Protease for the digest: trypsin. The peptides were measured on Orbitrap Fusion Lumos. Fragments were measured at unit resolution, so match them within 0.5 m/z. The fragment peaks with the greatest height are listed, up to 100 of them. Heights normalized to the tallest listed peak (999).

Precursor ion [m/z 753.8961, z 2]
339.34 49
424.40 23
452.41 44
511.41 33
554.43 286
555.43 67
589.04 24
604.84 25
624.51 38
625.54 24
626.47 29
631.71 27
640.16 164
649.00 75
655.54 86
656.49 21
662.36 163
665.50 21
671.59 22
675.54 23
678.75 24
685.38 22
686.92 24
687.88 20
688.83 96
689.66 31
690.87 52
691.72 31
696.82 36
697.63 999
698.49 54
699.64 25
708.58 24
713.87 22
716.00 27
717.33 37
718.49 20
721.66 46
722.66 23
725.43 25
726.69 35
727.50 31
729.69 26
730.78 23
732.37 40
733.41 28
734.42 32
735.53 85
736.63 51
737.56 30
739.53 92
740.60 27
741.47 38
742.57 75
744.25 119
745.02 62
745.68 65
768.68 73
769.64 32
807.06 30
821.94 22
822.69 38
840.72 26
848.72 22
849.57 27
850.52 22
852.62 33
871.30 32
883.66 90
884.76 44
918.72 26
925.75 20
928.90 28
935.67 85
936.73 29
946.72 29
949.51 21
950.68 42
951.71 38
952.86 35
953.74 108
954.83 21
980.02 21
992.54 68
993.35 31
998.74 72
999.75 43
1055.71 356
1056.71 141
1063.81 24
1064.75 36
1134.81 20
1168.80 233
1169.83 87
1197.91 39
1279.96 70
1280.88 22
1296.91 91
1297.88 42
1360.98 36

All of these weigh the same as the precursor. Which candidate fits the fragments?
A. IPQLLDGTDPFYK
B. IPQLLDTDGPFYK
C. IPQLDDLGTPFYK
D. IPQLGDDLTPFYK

Answer: D (IPQLGDDLTPFYK).

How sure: 99%
Peak annotations:
| m/z | ion |
|---|---|
| 339.34 | b3 |
| 452.41 | b4 |
| 554.43 | y4 |
| 555.43 | y4 M+1 |
| 624.51 | b6 |
| 640.16 | y11-H2O^2 |
| 655.54 | y5 |
| 656.49 | y5 M+1 |
| 688.83 | y12-H2O^2 |
| 697.63 | y12^2 |
| 739.53 | b7 |
| 740.60 | b7 M+1 |
| 768.68 | y6 |
| 769.64 | y6 M+1 |
| 852.62 | b8 |
| 883.66 | y7 |
| 884.76 | y7 M+1 |
| 925.75 | a9 |
| 935.67 | b9-H2O |
| 953.74 | b9 |
| 954.83 | b9 M+1 |
| 998.74 | y8 |
| 999.75 | y8 M+1 |
| 1055.71 | y9 |
| 1056.71 | y9 M+1 |
| 1168.80 | y10 |
| 1169.83 | y10 M+1 |
| 1197.91 | b11 |
| 1296.91 | y11 |
| 1297.88 | y11 M+1 |
| 1360.98 | b12 |